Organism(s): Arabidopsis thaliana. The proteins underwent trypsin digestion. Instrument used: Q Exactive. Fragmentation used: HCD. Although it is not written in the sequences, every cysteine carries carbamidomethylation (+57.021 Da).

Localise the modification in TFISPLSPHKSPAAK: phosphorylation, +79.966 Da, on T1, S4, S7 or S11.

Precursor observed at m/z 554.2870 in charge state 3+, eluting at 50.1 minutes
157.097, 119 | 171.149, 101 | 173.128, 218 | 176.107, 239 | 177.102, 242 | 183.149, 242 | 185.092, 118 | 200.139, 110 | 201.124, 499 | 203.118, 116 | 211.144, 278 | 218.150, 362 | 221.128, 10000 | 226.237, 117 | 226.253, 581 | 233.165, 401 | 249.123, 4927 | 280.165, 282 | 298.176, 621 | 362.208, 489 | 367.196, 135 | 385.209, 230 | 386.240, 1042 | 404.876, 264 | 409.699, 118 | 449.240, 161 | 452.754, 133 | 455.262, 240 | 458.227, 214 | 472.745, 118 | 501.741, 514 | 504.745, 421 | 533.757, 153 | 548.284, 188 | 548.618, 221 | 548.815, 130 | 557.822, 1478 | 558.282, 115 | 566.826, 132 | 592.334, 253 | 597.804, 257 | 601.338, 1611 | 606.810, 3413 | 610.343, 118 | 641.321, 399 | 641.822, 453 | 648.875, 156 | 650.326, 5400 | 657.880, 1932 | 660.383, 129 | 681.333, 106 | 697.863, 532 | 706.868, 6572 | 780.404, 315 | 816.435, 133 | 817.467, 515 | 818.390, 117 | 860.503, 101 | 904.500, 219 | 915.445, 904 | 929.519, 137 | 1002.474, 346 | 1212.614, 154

The residue carrying it is S11: TFISPLSPHKS[+79.9663]PAAK. Compatible with y7++ at 409.699, y8++ at 458.227 and y8 at 915.445: S11. Not compatible: S7. Evidence: y9++ at 501.741, y11++ at 606.810 and y8 at 915.445. Fits S11. Does not fit S4. The observation of b2 at 249.123, y12++ at 650.326 and y13++ at 706.868 is consistent with S11 and inconsistent with T1.

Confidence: firm, 99%
Peak annotations:
218.150  y2 +AK
386.240  y4 +PA
681.333  y6 +KS[+79.9663]
818.390  y7 +H
409.699  y7++
915.445  y8 +P
458.227  y8++
1002.474  y9 +S
501.741  y9++
558.282  y10++ +L
1212.614  y11 +P
606.810  y11++
650.326  y12++ +S
706.868  y13++ +I
780.404  y14++ +F
249.123  b2 +TF
362.208  b3 +I
449.240  b4 +S
200.139  y2-H2O
201.124  y2-NH3
455.262  y5-H3PO4
817.467  y8-H3PO4
904.500  y9-H3PO4
452.754  y9-H3PO4++
557.822  y11-H3PO4++
597.804  y11-H2O++
601.338  y12-H3PO4++
641.321  y12-H2O++
657.880  y13-H3PO4++
697.863  y13-H2O++
221.128  a2
548.284  p-H2O+++
157.097  int. SP-CO
183.149  int. PL-CO
185.092  int. SP
211.144  int. PL
280.165  int. ISP-H2O
298.176  int. ISP
385.209  int. SPLS
660.383  int. PLSPHK
548.618  p-H2O+++ isotope
641.822  y12-H2O++ isotope